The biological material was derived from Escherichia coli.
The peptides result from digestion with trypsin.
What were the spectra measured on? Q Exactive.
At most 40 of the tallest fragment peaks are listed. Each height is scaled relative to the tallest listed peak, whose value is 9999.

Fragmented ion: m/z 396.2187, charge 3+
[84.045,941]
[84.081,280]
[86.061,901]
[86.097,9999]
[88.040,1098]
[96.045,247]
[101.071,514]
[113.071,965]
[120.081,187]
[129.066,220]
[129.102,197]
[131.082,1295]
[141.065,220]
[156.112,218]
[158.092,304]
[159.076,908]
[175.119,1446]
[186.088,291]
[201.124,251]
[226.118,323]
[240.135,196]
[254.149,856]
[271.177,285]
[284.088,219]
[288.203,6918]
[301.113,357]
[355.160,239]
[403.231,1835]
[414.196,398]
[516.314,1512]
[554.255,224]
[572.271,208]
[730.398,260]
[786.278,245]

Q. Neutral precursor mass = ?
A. 1185.634 Da; that is (m/z − 1.00728) times 3.

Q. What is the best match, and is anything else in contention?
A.
  GTLGQDVIDIR [0.99]

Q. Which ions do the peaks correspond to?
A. 175.119 (y1+); 288.203 (y2+); 403.231 (y3+); 516.314 (y4+); 159.076 (b2+); 572.271 (b6+); 158.092 (y1-NH3+); 271.177 (y2-NH3+); 141.065 (b2-H2O+); 254.149 (b3-H2O+); 554.255 (b6-H2O+); 131.082 (a2+); 186.088 (internal GQ); 301.113 (internal GQD); 414.196 (internal LGQD); 84.045 (imm(Q-NH3)); 86.097 (imm(L/I)); 88.040 (imm(D)); 101.071 (imm(Q))

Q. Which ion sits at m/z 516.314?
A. m/z 516.314 is due to y4+, that is, the last 4 residues (IDIR), charge 1+.

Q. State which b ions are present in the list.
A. b2 and b6.